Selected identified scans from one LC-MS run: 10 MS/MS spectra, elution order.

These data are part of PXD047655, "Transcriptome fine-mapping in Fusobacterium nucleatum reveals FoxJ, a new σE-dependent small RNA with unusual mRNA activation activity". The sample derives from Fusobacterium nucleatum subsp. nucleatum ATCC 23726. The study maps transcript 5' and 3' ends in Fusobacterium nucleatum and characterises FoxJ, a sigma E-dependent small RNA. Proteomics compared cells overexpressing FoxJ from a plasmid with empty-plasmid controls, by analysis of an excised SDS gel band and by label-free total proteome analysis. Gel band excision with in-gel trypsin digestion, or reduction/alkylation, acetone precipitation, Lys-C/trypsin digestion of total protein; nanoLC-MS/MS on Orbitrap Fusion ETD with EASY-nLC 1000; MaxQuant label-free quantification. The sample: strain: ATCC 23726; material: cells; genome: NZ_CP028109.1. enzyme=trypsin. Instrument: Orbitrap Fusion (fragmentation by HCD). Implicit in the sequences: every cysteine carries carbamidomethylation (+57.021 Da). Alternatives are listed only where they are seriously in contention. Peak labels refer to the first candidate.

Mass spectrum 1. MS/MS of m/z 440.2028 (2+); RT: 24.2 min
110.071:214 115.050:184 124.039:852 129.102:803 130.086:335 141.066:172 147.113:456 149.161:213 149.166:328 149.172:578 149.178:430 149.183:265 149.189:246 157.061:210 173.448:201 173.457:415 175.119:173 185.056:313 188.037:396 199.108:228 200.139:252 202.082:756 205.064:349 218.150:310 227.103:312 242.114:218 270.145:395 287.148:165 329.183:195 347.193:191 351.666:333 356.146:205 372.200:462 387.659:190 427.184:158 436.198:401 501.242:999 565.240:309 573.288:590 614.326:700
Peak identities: [(147.113, "y1+ +K"), (218.150, "y2+ +A"), (347.193, "y3+ +E"), (573.288, "y5+ +PE"), (287.148, "y5++"), (205.064, "b2+ +GM[+15.9949]"), (129.102, "y1-H2O+"), (130.086, "y1-NH3+"), (200.139, "y2-H2O+"), (329.183, "y3-H2O+"), (141.066, "b2-CH4SO+"), (242.114, "b3-CH4SO+")]
Proposed peptides:
- GM[+15.9949]TPEEAK at M+1 (prob. 90%)
Share of listed intensity explained: 28%

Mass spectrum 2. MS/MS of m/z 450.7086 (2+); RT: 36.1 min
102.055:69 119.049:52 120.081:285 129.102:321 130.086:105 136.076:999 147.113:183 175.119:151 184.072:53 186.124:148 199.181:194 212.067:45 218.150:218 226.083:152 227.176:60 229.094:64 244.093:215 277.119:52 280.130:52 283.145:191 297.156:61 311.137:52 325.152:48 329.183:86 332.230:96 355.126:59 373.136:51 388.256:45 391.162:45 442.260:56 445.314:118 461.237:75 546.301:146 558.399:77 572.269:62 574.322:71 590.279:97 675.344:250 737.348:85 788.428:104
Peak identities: [(147.113, "y1+ +K"), (218.150, "y2+ +A"), (461.237, "y4+ +NE"), (590.279, "y5+ +E"), (737.348, "y6+ +F"), (311.137, "b2+ +YF"), (129.102, "y1-H2O+"), (130.086, "y1-NH3+"), (329.183, "y3-H2O+"), (572.269, "y5-H2O+"), (283.145, "a2+"), (226.083, "EN-H2O internal"), (244.093, "EN internal"), (277.119, "FE internal"), (355.126, "ENE-H2O internal"), (373.136, "ENE internal"), (391.162, "FEN internal"), (102.055, "E immonium"), (120.081, "F immonium"), (136.076, "Y immonium")]
Proposed peptides:
- YFENEAK (prob. 98%)
Share of listed intensity explained: 64%
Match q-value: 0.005

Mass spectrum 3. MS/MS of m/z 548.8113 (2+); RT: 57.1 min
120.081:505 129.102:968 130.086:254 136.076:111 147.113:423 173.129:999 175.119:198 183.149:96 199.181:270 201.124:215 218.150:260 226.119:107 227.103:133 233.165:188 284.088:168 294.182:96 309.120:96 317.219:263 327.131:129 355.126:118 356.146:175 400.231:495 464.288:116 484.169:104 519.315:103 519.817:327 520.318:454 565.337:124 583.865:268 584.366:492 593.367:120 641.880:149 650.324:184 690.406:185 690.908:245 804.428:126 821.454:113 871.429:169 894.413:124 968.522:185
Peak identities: [(147.113, "y1+ +K"), (317.219, "y3+ +GL"), (464.288, "y4+ +F"), (565.337, "y5+ +T"), (821.454, "y7+ +QQ"), (968.522, "y8+ +F"), (129.102, "y1-H2O+"), (130.086, "y1-NH3+"), (804.428, "y7-NH3+"), (120.081, "F immonium")]
Proposed peptides:
- KFQQTFGLK (prob. 99%)
Share of listed intensity explained: 31%
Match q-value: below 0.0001

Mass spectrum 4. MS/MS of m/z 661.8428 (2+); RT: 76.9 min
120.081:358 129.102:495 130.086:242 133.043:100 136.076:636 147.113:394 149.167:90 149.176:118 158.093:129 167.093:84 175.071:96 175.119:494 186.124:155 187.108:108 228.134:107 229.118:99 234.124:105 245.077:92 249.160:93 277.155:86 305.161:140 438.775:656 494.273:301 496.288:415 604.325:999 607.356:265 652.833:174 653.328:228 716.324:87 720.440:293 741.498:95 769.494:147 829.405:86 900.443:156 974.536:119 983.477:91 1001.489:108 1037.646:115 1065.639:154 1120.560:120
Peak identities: [(175.119, "y1+ +R"), (494.273, "y4+ +ATF"), (607.356, "y5+ +I"), (720.440, "y6+ +L"), (438.775, "y7++ +R"), (496.288, "y8++ +D"), (604.325, "y10++ +SE"), (716.324, "b6+"), (829.405, "b7+ +I"), (900.443, "b8+ +A"), (1001.489, "b9+ +T"), (158.093, "y1-NH3+"), (305.161, "y2-NH3+"), (974.536, "y8-NH3+"), (983.477, "b9-H2O+"), (175.071, "a2+"), (652.833, "precursor-H2O++"), (653.328, "precursor-NH3++"), (245.077, "ED internal"), (120.081, "F immonium")]
Proposed peptides:
- DSEDRLIATFR (prob. 90%)
Share of listed intensity explained: 60%
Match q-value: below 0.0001

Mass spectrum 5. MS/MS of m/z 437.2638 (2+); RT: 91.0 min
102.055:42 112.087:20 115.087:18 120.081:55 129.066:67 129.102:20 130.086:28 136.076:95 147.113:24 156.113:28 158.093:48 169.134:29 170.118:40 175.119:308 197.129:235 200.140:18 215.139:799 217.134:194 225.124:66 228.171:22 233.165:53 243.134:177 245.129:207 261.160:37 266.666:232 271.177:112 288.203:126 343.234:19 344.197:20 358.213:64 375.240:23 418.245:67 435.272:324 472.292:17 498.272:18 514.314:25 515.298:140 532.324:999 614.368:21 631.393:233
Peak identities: [(175.119, "y1+ +R"), (288.203, "y2+ +L"), (435.272, "y3+ +F"), (532.324, "y4+ +P"), (266.666, "y4++"), (631.393, "y5+ +V"), (243.134, "b2+ +EI"), (158.093, "y1-NH3+"), (271.177, "y2-NH3+"), (418.245, "y3-NH3+"), (514.314, "y4-H2O+"), (515.298, "y4-NH3+"), (614.368, "y5-NH3+"), (225.124, "b2-H2O+"), (102.055, "a1+"), (215.139, "a2+"), (169.134, "VP-CO internal"), (197.129, "VP internal"), (217.134, "PF-CO internal"), (233.165, "FL-CO internal"), (245.129, "PF internal"), (261.160, "FL internal"), (344.197, "VPF internal"), (358.213, "PFL internal"), (112.087, "R-NH3 immonium"), (120.081, "F immonium")]
Proposed peptides:
- EIVPFLR (prob. 99%)
Share of listed intensity explained: 91%
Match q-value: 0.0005

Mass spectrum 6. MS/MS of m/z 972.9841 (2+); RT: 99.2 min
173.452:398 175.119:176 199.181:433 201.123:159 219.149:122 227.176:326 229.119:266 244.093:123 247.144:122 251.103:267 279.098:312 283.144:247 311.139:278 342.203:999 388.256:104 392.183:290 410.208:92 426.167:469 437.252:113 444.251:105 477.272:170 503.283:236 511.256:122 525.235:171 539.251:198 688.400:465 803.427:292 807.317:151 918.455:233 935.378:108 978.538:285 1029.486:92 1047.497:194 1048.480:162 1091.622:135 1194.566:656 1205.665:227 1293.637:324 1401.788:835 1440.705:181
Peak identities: [(388.256, "y3+ +QIK"), (503.283, "y4+ +D"), (688.400, "y6+ +GK"), (803.427, "y7+ +D"), (918.455, "y8+ +D"), (1047.497, "y9+ +E"), (1194.566, "y10+ +F"), (1293.637, "y11+ +V"), (1440.705, "y12+ +F"), (227.176, "b2+ +IL"), (342.203, "b3+ +D"), (1029.486, "y9-H2O+"), (199.181, "a2+"), (201.123, "LD-CO internal"), (219.149, "FV-CO internal"), (229.119, "LD internal"), (244.093, "DQ internal"), (247.144, "FV internal"), (251.103, "DY-CO internal"), (279.098, "DY internal"), (283.144, "YF-CO internal"), (311.139, "YF internal"), (392.183, "LDY internal"), (410.208, "YFV internal"), (426.167, "DYF internal"), (525.235, "DYFV internal"), (539.251, "LDYF internal")]
Proposed peptides:
- ILDYFVFEDDGKDQIK (prob. 99%)
Share of listed intensity explained: 72%
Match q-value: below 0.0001

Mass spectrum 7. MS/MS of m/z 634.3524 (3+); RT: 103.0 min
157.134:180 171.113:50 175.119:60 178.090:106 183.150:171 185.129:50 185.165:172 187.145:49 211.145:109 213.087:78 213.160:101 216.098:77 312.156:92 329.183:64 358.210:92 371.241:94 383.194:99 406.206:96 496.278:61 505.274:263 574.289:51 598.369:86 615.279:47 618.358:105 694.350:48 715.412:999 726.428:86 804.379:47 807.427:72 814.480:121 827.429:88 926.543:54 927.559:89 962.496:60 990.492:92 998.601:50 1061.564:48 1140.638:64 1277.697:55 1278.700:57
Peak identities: [(175.119, "y1+ +R"), (406.206, "y4+ +SSG"), (505.274, "y5+ +V"), (618.358, "y6+ +I"), (715.412, "y7+ +P"), (358.210, "y7++"), (814.480, "y8+ +V"), (927.559, "y9+ +I"), (998.601, "y10+ +A"), (213.160, "b2+ +LV"), (804.379, "b7+"), (574.289, "b5-H2O+"), (185.165, "a2+"), (171.113, "VA internal"), (183.150, "PI-CO internal"), (211.145, "PI internal"), (213.087, "PD internal"), (312.156, "PDV internal"), (383.194, "PDVA internal"), (496.278, "PDVAI internal")]
Proposed peptides:
- LVESYPDVAIVPIVSSGR (prob. 99%)
Share of listed intensity explained: 66%
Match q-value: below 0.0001
Probable second peptide in the scan: AISQLIHDVSIQNLPVR, charge 3, m/z 635.03; its peaks: b2+ 185.129, y3+ 371.241, y5+ 598.369, y6+ 726.428, y8+ 926.543, y10+ 1140.638, y11+ 1277.697

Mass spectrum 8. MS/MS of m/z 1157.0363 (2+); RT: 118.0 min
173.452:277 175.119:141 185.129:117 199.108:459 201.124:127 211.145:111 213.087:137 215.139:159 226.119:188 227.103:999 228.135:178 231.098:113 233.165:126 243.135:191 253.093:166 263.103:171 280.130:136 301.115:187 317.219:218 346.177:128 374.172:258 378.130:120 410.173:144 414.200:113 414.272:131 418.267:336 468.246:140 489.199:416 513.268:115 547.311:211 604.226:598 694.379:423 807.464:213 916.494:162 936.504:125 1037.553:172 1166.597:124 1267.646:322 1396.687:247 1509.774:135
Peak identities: [(317.219, "y3+ +GIK"), (418.267, "y4+ +T"), (547.311, "y5+ +E"), (694.379, "y6+ +F"), (807.464, "y7+ +I"), (936.504, "y8+ +E"), (1037.553, "y9+ +T"), (1166.597, "y10+ +E"), (1267.646, "y11+ +T"), (1396.687, "y12+ +E"), (1509.774, "y13+ +L"), (280.130, "b3-H2O+"), (374.172, "PEF internal"), (378.130, "FDD internal"), (489.199, "PEFD internal"), (604.226, "PEFDD internal")]
Proposed peptides:
- EAPEFDDLETETEIFETGIK (prob. 99%)
Share of listed intensity explained: 46%
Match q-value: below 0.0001

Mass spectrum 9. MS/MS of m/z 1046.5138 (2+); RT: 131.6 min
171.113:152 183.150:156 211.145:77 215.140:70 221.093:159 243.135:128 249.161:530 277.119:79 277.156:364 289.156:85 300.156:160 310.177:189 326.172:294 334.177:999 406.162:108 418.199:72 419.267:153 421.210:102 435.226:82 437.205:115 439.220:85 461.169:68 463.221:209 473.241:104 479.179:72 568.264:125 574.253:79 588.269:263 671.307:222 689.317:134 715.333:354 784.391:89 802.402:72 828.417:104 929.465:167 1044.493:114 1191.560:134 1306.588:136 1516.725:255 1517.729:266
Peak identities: [(310.177, "y2+ +YK"), (439.220, "y3+ +E"), (568.264, "y4+ +E"), (715.333, "y5+ +F"), (828.417, "y6+ +I"), (929.465, "y7+ +T"), (1044.493, "y8+ +D"), (1191.560, "y9+ +F"), (1306.588, "y10+ +D"), (1516.725, "y12+ +PL"), (277.156, "b2+ +IY"), (334.177, "b3+ +G"), (421.210, "y3-H2O+"), (249.161, "a2+"), (171.113, "GL internal"), (183.150, "PL-CO internal"), (211.145, "PL internal"), (215.140, "TI internal"), (221.093, "YG internal"), (243.135, "LE internal"), (277.119, "FE internal"), (300.156, "GLE internal"), (326.172, "PLD internal"), (406.162, "FEE internal"), (463.221, "YGLE internal"), (473.241, "PLDF internal"), (479.179, "DFDT internal"), (588.269, "PLDFD internal"), (689.317, "PLDFDT internal"), (1517.729, "y12+ M+1")]
Proposed peptides:
- IYGLEPLDFDTIFEEYK (prob. 99%)
Share of listed intensity explained: 85%
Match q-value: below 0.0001

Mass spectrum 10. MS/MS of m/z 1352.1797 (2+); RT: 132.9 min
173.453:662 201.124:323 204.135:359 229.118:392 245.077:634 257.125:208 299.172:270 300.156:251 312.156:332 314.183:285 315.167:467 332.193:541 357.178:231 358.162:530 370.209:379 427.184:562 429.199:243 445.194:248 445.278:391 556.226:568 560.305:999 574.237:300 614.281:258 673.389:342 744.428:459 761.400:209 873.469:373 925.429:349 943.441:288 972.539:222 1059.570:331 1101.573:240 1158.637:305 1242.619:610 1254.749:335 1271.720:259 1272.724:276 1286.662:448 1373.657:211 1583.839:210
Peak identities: [(204.135, "y2+ +GK"), (332.193, "y3+ +Q"), (445.278, "y4+ +I"), (560.305, "y5+ +D"), (673.389, "y6+ +I"), (744.428, "y7+ +A"), (873.469, "y8+ +E"), (972.539, "y9+ +V"), (1101.573, "y10+ +E"), (1286.662, "y12+ +GQ"), (445.194, "b4+"), (574.237, "b5+ +E"), (943.441, "b9+"), (314.183, "y3-H2O+"), (315.167, "y3-NH3+"), (1583.839, "y15-CH4SO+"), (312.156, "b3-H2O+"), (427.184, "b4-H2O+"), (556.226, "b5-H2O+"), (925.429, "b9-H2O+"), (201.124, "SI internal"), (229.118, "ID internal"), (245.077, "DE internal"), (257.125, "ANA internal"), (299.172, "IAN internal"), (300.156, "VEA internal"), (357.178, "QEV internal"), (358.162, "IDE internal"), (370.209, "IANA internal"), (429.199, "DEIA internal")]
Proposed peptides:
- ESIDEIANALTM[+15.9949]IGQEVEAIDIQGK (prob. 99%)
Share of listed intensity explained: 77%
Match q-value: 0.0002